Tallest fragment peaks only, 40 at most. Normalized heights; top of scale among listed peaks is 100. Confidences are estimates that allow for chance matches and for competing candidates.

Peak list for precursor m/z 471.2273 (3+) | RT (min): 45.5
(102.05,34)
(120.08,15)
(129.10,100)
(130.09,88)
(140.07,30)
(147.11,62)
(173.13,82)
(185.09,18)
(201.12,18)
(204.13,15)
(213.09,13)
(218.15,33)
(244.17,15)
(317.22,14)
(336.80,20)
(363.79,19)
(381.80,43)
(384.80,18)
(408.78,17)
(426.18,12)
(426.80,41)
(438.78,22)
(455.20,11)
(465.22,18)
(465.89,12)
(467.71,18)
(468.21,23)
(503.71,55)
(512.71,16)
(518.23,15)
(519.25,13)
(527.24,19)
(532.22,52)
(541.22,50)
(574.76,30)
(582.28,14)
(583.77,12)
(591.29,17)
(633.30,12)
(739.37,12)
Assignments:
147.11,y1
218.15,y2
541.22,y5
591.29,y12++
129.10,y1-H2O
130.09,y1-NH3
201.12,y2-NH3
582.28,y12-H2O++
633.30,y13-NH3++
213.09,b2-H2O
102.05,a1
465.22,p-H2O+++
First choice: ETGSVIQVGDGIAK + a calcium ion in place of two protons (+37.947 Da) (site open)
ID confidence: tentative, 40%
Runners-up: something unlisted [tentative, 60%]
Precursor neutral mass: 1410.660 Da

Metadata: Organism: Nitrospira moscoviensis. The sample: run type: fraction series; strain: M-1; genome: NZ_CP011801.1; material: cells; medium: NOB mineral salts medium with nitrite; setting: membrane bioreactor, steady state; extract: soluble protein fraction, high pH reversed-phase fractionated; fraction: high pH fraction 2. Enzyme used for proteolysis: trypsin. Acquired on Q Exactive.